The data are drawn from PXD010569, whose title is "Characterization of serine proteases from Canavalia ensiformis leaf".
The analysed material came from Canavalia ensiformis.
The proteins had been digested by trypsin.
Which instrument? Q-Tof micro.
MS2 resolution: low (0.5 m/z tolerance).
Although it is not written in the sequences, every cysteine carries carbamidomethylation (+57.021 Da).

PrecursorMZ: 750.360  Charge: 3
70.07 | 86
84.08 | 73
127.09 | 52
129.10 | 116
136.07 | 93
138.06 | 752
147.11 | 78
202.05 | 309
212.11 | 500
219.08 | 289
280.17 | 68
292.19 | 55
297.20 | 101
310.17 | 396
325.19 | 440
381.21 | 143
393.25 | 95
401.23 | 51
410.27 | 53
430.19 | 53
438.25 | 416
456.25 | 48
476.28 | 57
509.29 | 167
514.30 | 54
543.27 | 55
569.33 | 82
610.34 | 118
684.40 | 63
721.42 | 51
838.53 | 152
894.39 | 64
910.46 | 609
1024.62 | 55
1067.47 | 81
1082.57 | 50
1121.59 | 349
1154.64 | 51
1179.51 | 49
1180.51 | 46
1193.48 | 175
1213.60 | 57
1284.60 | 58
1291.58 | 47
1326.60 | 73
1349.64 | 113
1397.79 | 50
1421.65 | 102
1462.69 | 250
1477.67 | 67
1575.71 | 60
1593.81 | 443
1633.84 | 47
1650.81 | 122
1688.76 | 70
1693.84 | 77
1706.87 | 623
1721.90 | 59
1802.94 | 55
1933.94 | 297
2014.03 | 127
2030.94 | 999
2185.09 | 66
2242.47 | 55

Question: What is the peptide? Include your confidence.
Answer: AM[Oxidation]PNILMLRPADGNETAGAYK (confidence 0.99)

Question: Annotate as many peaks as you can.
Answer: imm(P) = 70.07, y1-H2O = 129.10, imm(Y) = 136.07, y1 = 147.11, b2 = 219.08, y2-H2O = 292.19, y2 = 310.17, y3 = 381.21, b4 = 430.19, y4 = 438.25, y5 = 509.29, b5 = 543.27, y6 = 610.34, y7-H2O = 721.42, y9 = 910.46, y12 = 1193.48, y13 = 1349.64, y14 = 1462.69, y15-H2O = 1575.71, y15 = 1593.81, y16-H2O = 1688.76, y16 = 1706.87, y17-NH3 = 1802.94, y18 = 1933.94, y19-NH3 = 2014.03, y19 = 2030.94

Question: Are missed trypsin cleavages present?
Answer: None.

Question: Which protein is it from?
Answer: transketolase (VNO77_11854, A0AAN9QQT2, Canavalia gladiata), residues 552 to 572.

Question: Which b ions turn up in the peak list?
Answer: b2, b4 and b5.

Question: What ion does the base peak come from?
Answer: m/z 2030.94 is labelled y19, which refers to the last 19 residues (PNILMLRPADGNETAGAYK), charge 1+.